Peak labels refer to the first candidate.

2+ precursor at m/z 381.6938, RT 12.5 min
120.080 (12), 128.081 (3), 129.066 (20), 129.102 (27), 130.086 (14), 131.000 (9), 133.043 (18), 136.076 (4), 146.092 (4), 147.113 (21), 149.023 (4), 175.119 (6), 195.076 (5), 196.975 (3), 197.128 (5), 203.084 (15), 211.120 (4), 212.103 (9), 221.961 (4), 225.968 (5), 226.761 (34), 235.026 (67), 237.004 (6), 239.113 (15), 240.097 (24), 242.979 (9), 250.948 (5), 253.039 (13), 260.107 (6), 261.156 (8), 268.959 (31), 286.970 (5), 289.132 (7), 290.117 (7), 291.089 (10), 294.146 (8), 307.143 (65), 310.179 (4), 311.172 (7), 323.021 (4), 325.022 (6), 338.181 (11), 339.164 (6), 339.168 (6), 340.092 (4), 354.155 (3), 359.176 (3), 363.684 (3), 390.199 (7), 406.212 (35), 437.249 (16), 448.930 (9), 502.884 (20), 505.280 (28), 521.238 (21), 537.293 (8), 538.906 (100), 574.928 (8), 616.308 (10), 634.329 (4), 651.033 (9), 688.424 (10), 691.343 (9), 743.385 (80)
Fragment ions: 147.113 (y1 +K), 261.156 (y3 +GG), 390.199 (y4 +E), 521.238 (y5 +M), 634.329 (y6 +I), 691.343 (y7 +G), 129.066 (b2 +AG), 129.102 (y1-H2O), 130.086 (y1-NH3), 616.308 (y6-H2O)
Sequence: AGIMEGGK
Confidence in the match: 0.90
Modified residues: none | Elemental formula: C31H55N9O11S | Precursor error: -1.5 ppm | Matched intensity: 15% | Neutral mass: 761.373 Da | Peptide ends: one end was not made by the enzyme

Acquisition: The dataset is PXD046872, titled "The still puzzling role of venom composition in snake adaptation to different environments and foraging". Recorded for this sample: material: venom (pooled per species); extract: in-solution tryptic digest (FASP); setting: wild-caught, Amazon rainforest. Protease used: trypsin. Measured on Orbitrap Exploris 480.